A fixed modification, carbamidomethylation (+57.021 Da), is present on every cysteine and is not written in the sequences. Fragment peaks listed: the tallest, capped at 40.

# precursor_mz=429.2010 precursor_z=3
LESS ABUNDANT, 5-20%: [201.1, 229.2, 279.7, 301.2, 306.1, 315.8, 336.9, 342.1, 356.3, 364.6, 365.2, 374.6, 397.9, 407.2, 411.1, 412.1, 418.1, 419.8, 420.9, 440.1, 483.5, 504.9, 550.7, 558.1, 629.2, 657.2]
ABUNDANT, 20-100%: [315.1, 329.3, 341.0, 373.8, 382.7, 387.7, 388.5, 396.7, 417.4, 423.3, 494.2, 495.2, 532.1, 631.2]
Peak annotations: {"407.2": "y3", "494.2": "y4", "657.2": "y5", "329.3": "y5 2+", "364.6": "y6 2+", "550.7": "y9 2+", "558.1": "b5", "279.7": "b5 2+", "629.2": "b6", "315.1": "b6 2+", "396.7": "b7 2+", "440.1": "b8 2+", "387.7": "b7-H2O 2+", "423.3": "p-H2O 3+", "495.2": "y4 isotope"}
Possible sequences:
  GKCPDAYSYPK: 0.99
Modifications: only the fixed ones | Elemental formula: C57H84N14O18S | Theoretical neutral mass: 1284.5809 Da | Explained intensity: 53% | Cleavages seen: 5 of 10 | Observed mass: 1284.581 Da | Order not shown by the fragments: G1-K2, C3-D5, Y9-K11

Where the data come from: Proteolysis was carried out with trypsin. Tandem mass spectra were obtained by CID. Fragment masses are of low resolution, good to about 0.5 m/z.